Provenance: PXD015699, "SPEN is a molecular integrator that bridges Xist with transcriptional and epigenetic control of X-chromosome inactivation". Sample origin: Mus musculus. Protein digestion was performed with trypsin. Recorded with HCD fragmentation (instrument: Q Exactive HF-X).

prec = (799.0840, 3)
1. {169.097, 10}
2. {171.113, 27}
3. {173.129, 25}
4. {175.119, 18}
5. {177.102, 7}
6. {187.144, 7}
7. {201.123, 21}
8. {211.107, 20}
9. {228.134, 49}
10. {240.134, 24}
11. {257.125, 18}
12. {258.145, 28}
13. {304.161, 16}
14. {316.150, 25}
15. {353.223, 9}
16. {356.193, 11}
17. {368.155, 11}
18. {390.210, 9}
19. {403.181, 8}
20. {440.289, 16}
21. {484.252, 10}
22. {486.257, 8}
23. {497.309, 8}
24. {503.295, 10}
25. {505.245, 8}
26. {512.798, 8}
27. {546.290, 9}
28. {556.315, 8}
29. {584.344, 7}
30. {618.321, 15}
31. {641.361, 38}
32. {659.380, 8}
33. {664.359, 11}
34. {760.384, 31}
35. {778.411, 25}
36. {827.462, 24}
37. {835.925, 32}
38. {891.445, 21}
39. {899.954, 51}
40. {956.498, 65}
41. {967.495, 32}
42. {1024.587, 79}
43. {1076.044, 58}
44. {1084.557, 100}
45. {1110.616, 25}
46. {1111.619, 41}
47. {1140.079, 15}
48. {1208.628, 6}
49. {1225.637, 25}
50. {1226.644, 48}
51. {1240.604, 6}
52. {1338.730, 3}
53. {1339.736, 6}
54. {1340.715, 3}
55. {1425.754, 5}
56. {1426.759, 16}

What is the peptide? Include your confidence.
- VQQQLQDEVRQANAQLLEER (0.99)

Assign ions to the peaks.
y1: 175.119
b2-NH3: 211.107
b2: 228.134
internal-QQ: 257.125
y2: 304.161
b3: 356.193
b4: 484.252
y4: 546.290
y5-H2O: 641.361
y5: 659.380
y11^2: 664.359
b13-H2O^2: 760.384
y13^2: 778.411
y14^2: 835.925
y15-NH3^2: 891.445
y15^2: 899.954
y16^2: 956.498
y18-NH3^2: 1076.044
y18^2: 1084.557
y19-NH3^2: 1140.079
y12: 1426.759

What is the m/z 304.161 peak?
m/z 304.161 = y2; the last 2 residues (ER), charge 1+.

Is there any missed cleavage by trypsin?
Uncut after R10; total 1.

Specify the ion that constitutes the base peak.
That's y18^2 at m/z 1084.557, in other words the last 18 residues (QQLQDEVRQANAQLLEER), charge 2+.

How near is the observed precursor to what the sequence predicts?
With a calculated m/z of 799.0823, the error comes to +2.1 ppm.